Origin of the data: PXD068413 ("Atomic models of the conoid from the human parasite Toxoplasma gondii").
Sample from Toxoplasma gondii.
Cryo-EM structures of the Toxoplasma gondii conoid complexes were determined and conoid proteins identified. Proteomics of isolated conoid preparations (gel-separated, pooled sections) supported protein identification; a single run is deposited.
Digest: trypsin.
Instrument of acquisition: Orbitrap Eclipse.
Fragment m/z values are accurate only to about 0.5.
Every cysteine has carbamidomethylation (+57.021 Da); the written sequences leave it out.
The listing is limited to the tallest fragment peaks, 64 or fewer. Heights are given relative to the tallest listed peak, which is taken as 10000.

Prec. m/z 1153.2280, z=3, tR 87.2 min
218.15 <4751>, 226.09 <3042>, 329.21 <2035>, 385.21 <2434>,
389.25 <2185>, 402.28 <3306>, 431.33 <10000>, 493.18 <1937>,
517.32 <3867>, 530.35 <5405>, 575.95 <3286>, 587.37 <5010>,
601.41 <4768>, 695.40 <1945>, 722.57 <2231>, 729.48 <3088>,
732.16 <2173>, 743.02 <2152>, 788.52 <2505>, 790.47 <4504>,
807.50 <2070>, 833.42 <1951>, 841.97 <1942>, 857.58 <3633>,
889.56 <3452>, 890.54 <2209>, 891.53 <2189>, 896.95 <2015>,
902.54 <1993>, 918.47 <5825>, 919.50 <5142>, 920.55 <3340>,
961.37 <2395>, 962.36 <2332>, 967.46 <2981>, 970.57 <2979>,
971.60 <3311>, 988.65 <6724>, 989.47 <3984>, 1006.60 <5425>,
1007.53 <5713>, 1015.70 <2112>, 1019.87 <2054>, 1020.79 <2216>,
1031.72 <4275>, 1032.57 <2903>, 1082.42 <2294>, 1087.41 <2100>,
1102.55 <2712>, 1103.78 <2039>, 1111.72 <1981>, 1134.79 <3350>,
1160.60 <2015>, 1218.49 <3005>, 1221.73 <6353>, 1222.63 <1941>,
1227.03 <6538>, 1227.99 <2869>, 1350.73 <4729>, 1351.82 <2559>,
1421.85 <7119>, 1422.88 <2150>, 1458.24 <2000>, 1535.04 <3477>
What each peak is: 431.33 (y4); 1421.85 (y13); 988.65 (b9-H2O); 1227.03 (y21(2+)); 1221.73 (y11); 1006.60 (b9); 530.35 (y5); 601.41 (y6); 218.15 (y2); 1350.73 (y12); 989.47 (b9-H2O M+1); 857.58 (y8); 1535.04 (y14); 889.56 (b15-H2O(2+) or b8-H2O); 1134.79 (y10); 729.48 (y7); 1351.82 (y12 M+1); 1020.79 (y9); 1422.88 (y13 M+1); 329.21 (b3); 841.97 (b14(2+)); 1222.63 (y11 M+1)
Potential peptides:
1. QVTQFTDSVPQYQCLQLAESNYQQAVNVAK 99%
Modifications: only the fixed ones; Formula: C150H233N41O51S; Theoretical neutral mass: 3456.6620 Da; Error: +0.1 ppm; Intensity explained: 44%; Cleavages seen: 15 of 29; From protein: 14-3-3 superfamily protein (TGME49_227952, A0A125YQT1); Position in protein: 304-333; Protein's organism: Toxoplasma gondii; Measured neutral mass: 3456.662 Da